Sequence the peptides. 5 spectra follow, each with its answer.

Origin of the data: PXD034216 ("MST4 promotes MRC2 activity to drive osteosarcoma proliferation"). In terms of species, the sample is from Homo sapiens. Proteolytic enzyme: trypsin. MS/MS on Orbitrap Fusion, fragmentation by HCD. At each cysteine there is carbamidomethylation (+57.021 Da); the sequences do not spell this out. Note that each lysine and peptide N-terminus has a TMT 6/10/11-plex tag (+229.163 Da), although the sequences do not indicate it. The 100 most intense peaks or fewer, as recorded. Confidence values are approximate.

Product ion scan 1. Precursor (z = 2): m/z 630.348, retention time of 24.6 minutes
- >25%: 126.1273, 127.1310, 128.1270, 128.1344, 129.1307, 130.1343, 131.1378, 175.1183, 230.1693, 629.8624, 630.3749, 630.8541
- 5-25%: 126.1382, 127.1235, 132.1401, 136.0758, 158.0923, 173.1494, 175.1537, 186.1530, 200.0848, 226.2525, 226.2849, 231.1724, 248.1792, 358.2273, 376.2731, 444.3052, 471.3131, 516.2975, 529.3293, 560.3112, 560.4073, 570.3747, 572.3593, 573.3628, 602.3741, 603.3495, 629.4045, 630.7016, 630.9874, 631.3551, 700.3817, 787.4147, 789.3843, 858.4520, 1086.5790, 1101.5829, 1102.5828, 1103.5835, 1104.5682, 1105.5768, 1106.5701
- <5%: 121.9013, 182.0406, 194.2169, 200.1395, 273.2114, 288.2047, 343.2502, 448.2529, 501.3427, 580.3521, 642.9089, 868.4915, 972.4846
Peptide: QINDSANLR (0.99)
Peak assignments:
126.1273	tag reporter
127.1235	tag reporter
127.1310	tag reporter
128.1270	tag reporter
128.1344	tag reporter
129.1307	tag reporter
130.1343	tag reporter
131.1378	tag reporter
132.1401	tag reporter isotope
158.0923	y1-NH3
175.1183	y1
230.1693	cleaved tag
231.1724	cleaved tag isotope
288.2047	y2
358.2273	b1
471.3131	b2
560.3112	y5
700.3817	b4
787.4147	b5
789.3843	y7
858.4520	b6
972.4846	b7

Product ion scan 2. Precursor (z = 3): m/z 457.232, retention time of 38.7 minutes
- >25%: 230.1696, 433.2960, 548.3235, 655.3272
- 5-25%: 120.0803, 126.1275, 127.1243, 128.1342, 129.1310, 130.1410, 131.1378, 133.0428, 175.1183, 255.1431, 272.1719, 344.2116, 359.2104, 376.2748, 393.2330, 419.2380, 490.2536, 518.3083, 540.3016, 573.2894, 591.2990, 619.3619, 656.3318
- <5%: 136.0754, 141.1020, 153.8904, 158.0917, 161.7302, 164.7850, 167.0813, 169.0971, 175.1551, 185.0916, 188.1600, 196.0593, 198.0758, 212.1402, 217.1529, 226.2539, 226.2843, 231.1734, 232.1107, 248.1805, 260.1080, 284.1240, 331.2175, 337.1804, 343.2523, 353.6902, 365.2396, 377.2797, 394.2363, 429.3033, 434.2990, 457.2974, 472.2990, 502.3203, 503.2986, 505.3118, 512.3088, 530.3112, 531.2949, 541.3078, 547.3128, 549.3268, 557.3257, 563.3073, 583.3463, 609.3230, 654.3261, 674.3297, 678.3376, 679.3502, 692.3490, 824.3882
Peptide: EMTTCVFPR (0.99)
Peak assignments:
120.0803	immonium F
126.1275	tag reporter
127.1243	tag reporter
128.1342	tag reporter
129.1310	tag reporter
130.1410	tag reporter
131.1378	tag reporter
133.0428	immonium C(cam)
158.0917	y1-NH3
175.1183	y1
230.1696	cleaved tag
231.1734	cleaved tag isotope
255.1431	y2-NH3
272.1719	y2
331.2175	a1
359.2104	b1
419.2380	y3
490.2536	b2
518.3083	y4
563.3073	a3
573.2894	b3-H2O
591.2990	b3
674.3297	b4-H2O
678.3376	y5
692.3490	b4

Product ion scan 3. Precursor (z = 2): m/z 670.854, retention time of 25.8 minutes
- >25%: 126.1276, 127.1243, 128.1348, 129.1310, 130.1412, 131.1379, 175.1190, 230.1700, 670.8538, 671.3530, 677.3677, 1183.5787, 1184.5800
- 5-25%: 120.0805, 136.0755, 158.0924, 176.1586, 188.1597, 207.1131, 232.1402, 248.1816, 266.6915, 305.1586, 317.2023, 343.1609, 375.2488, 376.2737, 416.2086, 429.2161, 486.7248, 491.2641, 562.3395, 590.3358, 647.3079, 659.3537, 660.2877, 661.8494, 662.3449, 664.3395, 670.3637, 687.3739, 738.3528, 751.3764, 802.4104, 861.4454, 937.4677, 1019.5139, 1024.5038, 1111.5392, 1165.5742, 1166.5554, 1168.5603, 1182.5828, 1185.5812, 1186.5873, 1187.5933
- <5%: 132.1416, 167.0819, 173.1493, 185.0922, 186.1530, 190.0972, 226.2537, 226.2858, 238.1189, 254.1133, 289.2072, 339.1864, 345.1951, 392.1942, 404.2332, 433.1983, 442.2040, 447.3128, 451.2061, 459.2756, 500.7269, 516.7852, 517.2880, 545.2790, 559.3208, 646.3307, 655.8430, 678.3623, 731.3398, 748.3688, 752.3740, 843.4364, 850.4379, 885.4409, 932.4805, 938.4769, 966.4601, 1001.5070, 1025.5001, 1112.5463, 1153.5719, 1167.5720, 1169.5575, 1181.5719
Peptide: SSSVSPSASFR (0.99)
Peak assignments:
120.0805	immonium F
126.1276	tag reporter
127.1243	tag reporter
128.1348	tag reporter
129.1310	tag reporter
130.1412	tag reporter
131.1379	tag reporter
132.1416	tag reporter isotope
158.0924	y1-NH3
175.1190	y1
230.1700	cleaved tag
289.2072	a1
305.1586	y2-NH3
317.2023	b1
343.1609	int(SPSA)
392.1942	y3-NH3
404.2332	b2
491.2641	b3
562.3395	a4
590.3358	b4
646.3307	y6-H2O
647.3079	y6-NH3
659.3537	b5-H2O
661.8494	p-H2O++
662.3449	p-H2O++ isotope
664.3395	y6
670.8538	p++
671.3530	p++ isotope
677.3677	b5
751.3764	y7
752.3740	y7 isotope
843.4364	b7-H2O
850.4379	y8
861.4454	b7
932.4805	b8
937.4677	y9
938.4769	y9 isotope
1001.5070	b9-H2O
1019.5139	b9
1024.5038	y10
1025.5001	y10 isotope

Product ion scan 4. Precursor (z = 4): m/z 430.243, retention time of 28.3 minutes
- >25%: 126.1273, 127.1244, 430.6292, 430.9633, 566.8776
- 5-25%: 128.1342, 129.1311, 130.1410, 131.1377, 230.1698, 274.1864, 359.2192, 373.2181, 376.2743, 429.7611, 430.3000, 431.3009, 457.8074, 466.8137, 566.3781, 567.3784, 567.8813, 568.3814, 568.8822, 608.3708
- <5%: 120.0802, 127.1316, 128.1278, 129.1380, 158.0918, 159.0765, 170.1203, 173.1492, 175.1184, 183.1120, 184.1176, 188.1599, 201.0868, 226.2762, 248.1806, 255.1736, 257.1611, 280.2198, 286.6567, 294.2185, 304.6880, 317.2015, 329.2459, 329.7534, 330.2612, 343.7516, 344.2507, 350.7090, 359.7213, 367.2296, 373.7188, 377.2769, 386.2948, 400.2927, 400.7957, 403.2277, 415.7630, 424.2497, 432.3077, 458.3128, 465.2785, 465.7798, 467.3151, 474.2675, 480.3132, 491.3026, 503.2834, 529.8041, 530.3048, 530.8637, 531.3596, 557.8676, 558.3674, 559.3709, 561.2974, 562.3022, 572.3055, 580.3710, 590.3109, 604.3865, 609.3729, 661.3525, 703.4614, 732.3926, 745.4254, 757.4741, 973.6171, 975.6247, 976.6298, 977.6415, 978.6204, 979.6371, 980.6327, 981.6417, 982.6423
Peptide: HLQHLAEVSAEVR (0.99)
Peak assignments:
126.1273	tag reporter
127.1244	tag reporter
127.1316	tag reporter
128.1278	tag reporter
128.1342	tag reporter
129.1311	tag reporter
129.1380	tag reporter
130.1410	tag reporter
131.1377	tag reporter
158.0918	y1-NH3
175.1184	y1
184.1176	b1++
230.1698	cleaved tag
257.1611	y2-NH3
274.1864	y2
304.6880	b3++
367.2296	b1
373.2181	b4++
373.7188	b4++ isotope
403.2277	y3
465.2785	b6++
465.7798	b6++ isotope
474.2675	y4
480.3132	b2
529.8041	b7++
530.3048	b7++ isotope
561.2974	y5
562.3022	y5 isotope
580.3710	a3
608.3708	b3
609.3729	b3 isotope
745.4254	b4

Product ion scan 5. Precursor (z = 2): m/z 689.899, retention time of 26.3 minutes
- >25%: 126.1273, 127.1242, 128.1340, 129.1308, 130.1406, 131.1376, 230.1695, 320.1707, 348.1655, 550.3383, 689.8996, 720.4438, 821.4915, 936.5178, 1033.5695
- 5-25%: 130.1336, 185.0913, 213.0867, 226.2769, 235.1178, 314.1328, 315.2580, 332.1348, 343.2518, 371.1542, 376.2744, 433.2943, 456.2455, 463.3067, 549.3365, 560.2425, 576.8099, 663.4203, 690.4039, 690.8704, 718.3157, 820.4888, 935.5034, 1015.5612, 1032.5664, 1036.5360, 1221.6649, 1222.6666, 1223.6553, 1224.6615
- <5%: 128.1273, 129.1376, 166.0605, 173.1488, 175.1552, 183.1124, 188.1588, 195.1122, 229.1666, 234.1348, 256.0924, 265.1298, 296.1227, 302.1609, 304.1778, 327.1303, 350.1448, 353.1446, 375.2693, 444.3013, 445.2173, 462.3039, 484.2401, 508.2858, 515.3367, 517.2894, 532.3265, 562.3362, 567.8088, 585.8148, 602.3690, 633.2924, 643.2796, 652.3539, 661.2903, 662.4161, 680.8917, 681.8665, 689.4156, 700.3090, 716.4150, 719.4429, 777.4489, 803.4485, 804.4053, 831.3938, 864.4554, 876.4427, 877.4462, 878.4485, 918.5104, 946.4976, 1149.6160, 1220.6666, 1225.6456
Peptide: LTASNTEGK (0.90)
Peak assignments:
126.1273	tag reporter
127.1242	tag reporter
128.1273	tag reporter
128.1340	tag reporter
129.1308	tag reporter
129.1376	tag reporter
130.1336	tag reporter
130.1406	tag reporter
131.1376	tag reporter
230.1695	cleaved tag
315.2580	a1
343.2518	b1
376.2744	y1
433.2943	y2
444.3013	b2
515.3367	b3
562.3362	y3
602.3690	b4
680.8917	p-H2O++
689.8996	p++
690.4039	p++ isotope
716.4150	b5
864.4554	y6
918.5104	a7
935.5034	y7
946.4976	b7
1036.5360	y8